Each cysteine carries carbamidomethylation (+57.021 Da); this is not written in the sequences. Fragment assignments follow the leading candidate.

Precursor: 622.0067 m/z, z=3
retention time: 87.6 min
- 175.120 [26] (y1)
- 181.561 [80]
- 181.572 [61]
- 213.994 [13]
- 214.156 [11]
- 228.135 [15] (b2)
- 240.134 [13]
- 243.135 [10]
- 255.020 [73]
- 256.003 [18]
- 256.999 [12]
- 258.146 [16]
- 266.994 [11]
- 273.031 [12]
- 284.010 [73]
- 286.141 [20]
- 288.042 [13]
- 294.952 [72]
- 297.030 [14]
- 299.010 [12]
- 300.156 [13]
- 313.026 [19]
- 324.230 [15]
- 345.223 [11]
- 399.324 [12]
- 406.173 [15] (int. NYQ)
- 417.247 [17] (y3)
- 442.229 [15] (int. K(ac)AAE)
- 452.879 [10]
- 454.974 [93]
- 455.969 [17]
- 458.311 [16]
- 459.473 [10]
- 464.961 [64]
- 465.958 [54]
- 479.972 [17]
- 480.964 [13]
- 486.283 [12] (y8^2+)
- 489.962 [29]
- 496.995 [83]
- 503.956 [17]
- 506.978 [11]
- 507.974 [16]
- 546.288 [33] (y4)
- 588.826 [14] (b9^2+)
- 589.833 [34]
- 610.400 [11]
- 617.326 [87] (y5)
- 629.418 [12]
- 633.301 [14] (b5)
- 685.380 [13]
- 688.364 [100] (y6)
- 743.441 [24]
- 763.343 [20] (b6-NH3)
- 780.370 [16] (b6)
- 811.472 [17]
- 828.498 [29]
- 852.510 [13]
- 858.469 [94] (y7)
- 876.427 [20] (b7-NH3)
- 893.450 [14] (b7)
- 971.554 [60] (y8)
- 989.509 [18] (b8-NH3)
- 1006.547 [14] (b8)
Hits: {"LNYQNFLLK(ac)AAEIER": "99%"}
Chemical formula: C85H134N22O25; Intensity explained: 33%; Order not fixed by the main ion series: L1-N2, Y3-N5, I13-E14

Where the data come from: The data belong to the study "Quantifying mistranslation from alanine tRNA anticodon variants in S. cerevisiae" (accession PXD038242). Sample source (organism): Saccharomyces cerevisiae. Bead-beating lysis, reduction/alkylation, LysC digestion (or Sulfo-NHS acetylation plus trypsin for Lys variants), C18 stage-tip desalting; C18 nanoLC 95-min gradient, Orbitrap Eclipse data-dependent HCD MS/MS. Recorded for this sample: material: cells; medium: medium lacking leucine and uracil. Digestion protease: trypsin. Fragment spectra were generated by HCD and measured on Orbitrap Eclipse.